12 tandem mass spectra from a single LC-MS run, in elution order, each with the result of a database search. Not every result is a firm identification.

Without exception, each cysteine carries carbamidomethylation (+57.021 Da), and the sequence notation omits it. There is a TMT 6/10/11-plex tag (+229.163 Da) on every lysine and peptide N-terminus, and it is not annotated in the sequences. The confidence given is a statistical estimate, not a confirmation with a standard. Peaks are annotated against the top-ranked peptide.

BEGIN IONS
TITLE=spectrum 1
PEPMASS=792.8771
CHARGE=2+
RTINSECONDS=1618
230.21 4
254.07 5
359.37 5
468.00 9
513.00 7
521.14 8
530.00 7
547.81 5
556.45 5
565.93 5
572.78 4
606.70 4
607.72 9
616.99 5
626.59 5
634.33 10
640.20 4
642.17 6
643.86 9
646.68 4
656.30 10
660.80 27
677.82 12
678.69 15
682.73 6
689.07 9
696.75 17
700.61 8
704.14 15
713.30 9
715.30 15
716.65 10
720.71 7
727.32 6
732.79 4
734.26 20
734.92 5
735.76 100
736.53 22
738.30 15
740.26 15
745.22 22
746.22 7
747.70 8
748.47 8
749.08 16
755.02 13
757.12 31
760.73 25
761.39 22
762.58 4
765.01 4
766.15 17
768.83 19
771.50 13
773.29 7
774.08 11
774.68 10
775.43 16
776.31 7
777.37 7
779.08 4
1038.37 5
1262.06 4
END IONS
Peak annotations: no ion series assigned
Leading candidate: not identified

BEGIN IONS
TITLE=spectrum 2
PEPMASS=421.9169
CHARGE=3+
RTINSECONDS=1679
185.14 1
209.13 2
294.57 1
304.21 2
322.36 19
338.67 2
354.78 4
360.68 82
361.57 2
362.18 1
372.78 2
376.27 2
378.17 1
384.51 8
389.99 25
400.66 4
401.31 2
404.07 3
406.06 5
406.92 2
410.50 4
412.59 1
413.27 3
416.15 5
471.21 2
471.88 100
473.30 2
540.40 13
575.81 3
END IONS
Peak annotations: no ion series assigned
Leading candidate: no reliable match

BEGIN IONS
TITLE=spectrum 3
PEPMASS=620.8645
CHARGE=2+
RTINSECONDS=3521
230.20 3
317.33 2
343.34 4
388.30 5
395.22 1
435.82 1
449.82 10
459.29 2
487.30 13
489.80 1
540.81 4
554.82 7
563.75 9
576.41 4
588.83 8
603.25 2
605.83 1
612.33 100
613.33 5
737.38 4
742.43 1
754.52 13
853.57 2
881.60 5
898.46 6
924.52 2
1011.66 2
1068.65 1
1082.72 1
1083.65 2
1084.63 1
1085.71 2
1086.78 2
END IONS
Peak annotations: 612.33: prec-18^2, 754.52: y7, 487.30: b3, 449.82: b7^2, 898.46: b7, 388.30: b2, 881.60: b7-17, 737.38: y7-17, 343.34: y3, 853.57: y8, 924.52: y9, 459.29: a3
Leading candidate: SAVPSARPLN 95%

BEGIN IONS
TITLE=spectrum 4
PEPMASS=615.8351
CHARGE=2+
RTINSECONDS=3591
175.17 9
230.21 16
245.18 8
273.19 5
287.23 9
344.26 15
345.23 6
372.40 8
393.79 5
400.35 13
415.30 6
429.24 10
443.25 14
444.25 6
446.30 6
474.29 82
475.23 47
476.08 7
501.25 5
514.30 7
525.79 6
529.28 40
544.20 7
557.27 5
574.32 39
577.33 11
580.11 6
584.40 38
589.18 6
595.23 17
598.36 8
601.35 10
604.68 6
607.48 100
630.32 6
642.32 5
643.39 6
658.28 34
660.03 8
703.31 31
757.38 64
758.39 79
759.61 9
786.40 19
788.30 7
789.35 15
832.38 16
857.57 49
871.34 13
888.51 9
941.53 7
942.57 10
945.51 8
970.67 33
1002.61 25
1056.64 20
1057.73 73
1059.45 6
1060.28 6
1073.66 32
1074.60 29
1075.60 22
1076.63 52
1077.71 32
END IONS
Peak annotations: 474.29: y4, 757.38: b5, 1056.64: b8, 344.26: b1, 443.25: b2, 175.17: y1, 788.30: y7, 514.30: b3, 941.53: b7, 589.18: y5, 415.30: a2, 642.32: b4, 273.19: y2-17
Leading candidate: NVAQDIADR 80%

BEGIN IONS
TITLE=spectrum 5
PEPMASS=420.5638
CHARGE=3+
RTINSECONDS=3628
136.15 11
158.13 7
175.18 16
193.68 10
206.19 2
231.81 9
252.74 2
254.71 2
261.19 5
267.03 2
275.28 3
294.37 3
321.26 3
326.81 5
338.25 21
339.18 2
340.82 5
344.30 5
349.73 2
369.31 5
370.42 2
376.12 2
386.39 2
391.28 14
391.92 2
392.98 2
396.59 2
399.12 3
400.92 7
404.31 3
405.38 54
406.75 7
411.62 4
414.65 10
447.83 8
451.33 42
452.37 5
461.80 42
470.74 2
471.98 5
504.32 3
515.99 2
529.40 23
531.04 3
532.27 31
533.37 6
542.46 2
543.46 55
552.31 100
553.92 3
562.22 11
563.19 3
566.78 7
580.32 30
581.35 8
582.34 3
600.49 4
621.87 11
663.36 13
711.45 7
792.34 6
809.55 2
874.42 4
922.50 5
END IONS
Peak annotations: 543.46: b6^2, 405.38: b4^2, 461.80: b5^2, 451.33: y3, 532.27: b2-17, 580.32: y4, 338.25: y2, 175.18: y1, 663.36: b3-17, 136.15: Imm-Y, 414.65: prec-18^3, 193.68: b1^2, 581.35: y4 13C, 711.45: y5, 158.13: y1-17, 533.37: b2-17 13C, 922.50: b5, 452.37: y3 13C, 874.42: y6, 809.55: b4, 386.39: b1
Leading candidate: RYMELYR 95%

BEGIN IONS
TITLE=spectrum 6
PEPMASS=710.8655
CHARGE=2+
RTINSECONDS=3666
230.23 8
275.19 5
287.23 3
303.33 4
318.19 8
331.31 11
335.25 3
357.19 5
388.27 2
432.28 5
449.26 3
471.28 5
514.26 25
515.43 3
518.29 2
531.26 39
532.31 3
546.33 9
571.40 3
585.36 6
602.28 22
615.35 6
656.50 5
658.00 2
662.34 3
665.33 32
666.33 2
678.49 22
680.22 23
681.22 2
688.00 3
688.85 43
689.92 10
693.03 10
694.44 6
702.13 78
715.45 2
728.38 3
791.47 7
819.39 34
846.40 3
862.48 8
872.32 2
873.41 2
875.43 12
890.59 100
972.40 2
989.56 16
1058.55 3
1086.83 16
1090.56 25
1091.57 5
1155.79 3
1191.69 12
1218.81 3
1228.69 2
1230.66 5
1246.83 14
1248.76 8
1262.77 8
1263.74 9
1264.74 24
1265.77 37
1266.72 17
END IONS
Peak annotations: no ion series assigned
Leading candidate: no peptide assigned

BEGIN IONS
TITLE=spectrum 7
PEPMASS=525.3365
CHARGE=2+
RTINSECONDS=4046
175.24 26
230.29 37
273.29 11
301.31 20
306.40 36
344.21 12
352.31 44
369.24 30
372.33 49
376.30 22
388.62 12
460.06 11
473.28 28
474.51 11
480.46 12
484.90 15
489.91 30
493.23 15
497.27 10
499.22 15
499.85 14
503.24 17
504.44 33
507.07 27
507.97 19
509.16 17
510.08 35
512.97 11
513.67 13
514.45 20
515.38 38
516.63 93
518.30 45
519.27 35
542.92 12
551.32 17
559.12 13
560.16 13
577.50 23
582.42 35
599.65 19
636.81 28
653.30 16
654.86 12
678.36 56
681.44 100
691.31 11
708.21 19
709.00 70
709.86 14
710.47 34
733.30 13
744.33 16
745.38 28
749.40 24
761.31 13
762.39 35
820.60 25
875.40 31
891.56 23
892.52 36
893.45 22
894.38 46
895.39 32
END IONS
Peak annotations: 681.44: b5, 516.63: prec-18^2, 678.36: y6, 372.33: b2, 582.42: b4, 875.40: b7, 369.24: y3, 175.24: y1, 749.40: y7, 301.31: b1, 344.21: a2, 273.29: a1
Leading candidate: AAPLVPPR 50%

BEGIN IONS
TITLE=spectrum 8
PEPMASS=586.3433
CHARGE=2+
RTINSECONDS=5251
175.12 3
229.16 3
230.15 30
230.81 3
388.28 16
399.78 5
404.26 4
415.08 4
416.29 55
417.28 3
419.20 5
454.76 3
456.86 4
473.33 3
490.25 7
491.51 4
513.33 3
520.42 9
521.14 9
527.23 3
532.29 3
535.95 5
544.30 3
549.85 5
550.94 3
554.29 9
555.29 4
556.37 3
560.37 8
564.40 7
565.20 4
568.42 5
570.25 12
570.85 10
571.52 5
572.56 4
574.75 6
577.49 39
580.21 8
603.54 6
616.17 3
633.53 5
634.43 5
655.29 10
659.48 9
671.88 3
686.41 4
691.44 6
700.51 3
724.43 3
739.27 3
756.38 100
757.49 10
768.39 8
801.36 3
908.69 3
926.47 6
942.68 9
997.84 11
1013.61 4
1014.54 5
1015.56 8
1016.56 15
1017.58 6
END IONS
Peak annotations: 756.38: y8, 416.29: b1, 577.49: prec-18^2, 388.28: a1, 570.25: y6-18, 655.29: b4, 757.49: y8 13C, 659.48: y7, 768.39: b5, 926.47: b7, 404.26: y4, 175.12: y1, 417.28: b1 13C, 229.16: y2-17, 513.33: b2
Leading candidate: WPAAISAAR 70%

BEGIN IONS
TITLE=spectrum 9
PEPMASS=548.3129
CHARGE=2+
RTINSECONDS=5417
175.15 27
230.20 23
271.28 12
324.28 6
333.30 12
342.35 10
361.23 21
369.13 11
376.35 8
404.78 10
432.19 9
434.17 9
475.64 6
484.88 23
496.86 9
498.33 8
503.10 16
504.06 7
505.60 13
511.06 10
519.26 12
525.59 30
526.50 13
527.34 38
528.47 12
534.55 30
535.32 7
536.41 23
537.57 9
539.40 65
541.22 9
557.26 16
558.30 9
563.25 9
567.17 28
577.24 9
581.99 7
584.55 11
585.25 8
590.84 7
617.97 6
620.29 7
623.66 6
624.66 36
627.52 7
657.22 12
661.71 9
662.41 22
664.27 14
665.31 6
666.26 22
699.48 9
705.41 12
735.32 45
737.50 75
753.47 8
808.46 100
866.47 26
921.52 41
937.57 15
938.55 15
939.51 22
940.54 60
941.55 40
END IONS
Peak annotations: 808.46: b6, 737.50: b5, 539.40: prec-18^2, 735.32: y7, 921.52: b7, 175.15: y1, 666.26: b4, 361.23: b1, 664.27: y6, 333.30: a1, 519.26: b3, 432.19: b2, 577.24: y5, 665.31: y6 13C
Leading candidate: MASFAALR 95%

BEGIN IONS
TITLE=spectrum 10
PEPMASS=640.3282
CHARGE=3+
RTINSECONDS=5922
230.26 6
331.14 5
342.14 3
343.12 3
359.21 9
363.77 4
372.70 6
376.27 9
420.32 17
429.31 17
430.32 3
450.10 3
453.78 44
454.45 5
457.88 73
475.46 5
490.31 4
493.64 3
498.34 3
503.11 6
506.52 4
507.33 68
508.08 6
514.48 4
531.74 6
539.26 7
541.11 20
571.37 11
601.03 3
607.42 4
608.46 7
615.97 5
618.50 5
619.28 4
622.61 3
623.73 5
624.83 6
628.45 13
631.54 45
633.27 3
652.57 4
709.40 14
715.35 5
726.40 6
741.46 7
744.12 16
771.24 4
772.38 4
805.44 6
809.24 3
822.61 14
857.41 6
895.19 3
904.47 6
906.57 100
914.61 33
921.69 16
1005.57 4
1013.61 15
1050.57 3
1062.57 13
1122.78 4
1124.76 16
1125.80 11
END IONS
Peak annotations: 906.57: y7, 457.88: b8^2, 507.33: b9^2, 453.78: y7^2, 914.61: b8, 429.31: b7^2, 744.12: y13-18^2, 1013.61: b9, 1062.57: y9, 531.74: y9^2, 1005.57: y8, 514.48: b4
Leading candidate: AGGVETIGVPDDQFER 90%

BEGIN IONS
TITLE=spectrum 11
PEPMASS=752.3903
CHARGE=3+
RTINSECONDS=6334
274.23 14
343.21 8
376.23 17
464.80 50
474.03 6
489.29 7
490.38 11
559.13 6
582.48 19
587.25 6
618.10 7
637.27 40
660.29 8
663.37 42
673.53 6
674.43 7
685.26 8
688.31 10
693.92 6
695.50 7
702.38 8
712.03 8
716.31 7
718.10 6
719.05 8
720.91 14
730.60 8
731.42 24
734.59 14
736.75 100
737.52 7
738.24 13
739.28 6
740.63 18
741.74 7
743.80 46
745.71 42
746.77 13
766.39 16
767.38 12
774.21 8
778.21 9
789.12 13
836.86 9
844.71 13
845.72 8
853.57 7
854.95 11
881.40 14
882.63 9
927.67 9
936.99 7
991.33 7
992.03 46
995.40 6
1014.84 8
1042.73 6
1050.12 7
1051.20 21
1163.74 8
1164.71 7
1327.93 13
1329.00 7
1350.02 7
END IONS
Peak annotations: 736.75: b11-18^2 or b11-17^2, 464.80: b6^2, 745.71: b11^2, 766.39: y6, 274.23: y2, 881.40: y7, 789.12: b12^2, 688.31: b10^2, 343.21: b4^2, 685.26: b4
Leading candidate: AIRDQDMTTLDSLYEVR 65%

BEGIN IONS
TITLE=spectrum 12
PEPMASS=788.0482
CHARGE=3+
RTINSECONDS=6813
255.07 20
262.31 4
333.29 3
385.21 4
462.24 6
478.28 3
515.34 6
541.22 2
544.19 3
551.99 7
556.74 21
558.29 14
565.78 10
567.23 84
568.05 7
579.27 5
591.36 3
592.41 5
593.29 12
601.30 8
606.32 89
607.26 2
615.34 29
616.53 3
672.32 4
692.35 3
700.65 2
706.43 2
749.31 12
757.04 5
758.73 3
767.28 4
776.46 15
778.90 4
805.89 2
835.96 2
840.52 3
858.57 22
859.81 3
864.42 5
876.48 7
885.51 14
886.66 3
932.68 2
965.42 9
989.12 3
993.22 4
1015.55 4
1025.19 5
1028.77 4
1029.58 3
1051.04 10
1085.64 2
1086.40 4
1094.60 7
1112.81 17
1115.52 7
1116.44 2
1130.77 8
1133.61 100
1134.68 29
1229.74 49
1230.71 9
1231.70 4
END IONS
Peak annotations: no ion series assigned
Leading candidate: unidentified

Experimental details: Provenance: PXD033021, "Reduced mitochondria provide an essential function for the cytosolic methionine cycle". The sample under study is from Paratrimastix pyriformis. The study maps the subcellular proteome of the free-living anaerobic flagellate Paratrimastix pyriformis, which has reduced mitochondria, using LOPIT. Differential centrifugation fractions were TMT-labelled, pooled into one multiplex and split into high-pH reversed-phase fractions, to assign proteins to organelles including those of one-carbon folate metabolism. Conditions of this sample: material: cells; tmt channels: differential centrifugation subcellular fractions (LOPIT). Digestion of the proteins employed trypsin. Acquisition: CID on Orbitrap Fusion. Fragment m/z values are accurate only to about 0.5.